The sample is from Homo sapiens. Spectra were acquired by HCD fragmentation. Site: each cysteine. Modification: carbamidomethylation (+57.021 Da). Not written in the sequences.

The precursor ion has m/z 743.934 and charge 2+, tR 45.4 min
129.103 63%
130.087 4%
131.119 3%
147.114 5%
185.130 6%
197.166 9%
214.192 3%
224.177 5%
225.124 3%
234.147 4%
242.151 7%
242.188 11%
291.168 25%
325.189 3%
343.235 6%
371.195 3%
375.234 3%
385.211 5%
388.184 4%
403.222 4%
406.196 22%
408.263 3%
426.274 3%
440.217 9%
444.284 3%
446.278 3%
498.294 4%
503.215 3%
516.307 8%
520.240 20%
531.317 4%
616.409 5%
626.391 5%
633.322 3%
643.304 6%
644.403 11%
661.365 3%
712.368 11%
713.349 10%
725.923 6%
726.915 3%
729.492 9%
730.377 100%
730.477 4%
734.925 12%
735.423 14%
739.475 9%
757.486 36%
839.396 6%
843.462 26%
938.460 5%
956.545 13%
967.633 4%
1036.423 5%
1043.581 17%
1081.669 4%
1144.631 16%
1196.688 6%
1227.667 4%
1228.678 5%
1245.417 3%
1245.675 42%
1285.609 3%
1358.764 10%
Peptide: KITTSLLPINN[Deamidated]GSK (prob. 99%)
Elemental formula: C65H115N17O22
Calculated mass: 1485.8403 Da
Interpreted peaks: 129.10 y1-H2O, 130.09 y1-NH3, 147.11 y1, 214.19 a2, 224.18 b2-H2O, 234.15 y2, 242.19 b2, 291.17 y3, 325.19 internal PIN, 343.24 b3, 388.18 y4-H2O, 403.22 internal ITTS, 406.20 y4, 426.27 b4-H2O, 440.22 internal PINN[Deamidated], 444.28 b4, 503.22 y5-NH3, 520.24 y5, 531.32 b5, 616.41 a6, 626.39 b6-H2O, 633.32 y6, 644.40 b6, 712.37 y7-H2O, 713.35 y7-NH3, 729.49 a7, 730.38 y7, 734.93 p-H2O 2+, 735.42 p-NH3 2+, 739.48 b7-H2O, 757.49 b7, 843.46 y8, 956.55 y9, 967.63 b9, 1043.58 y10, 1081.67 b10, 1144.63 y11, 1196.69 b11, 1227.67 y12-H2O, 1228.68 y12-H2O isotope, 1245.68 y12, 1358.76 y13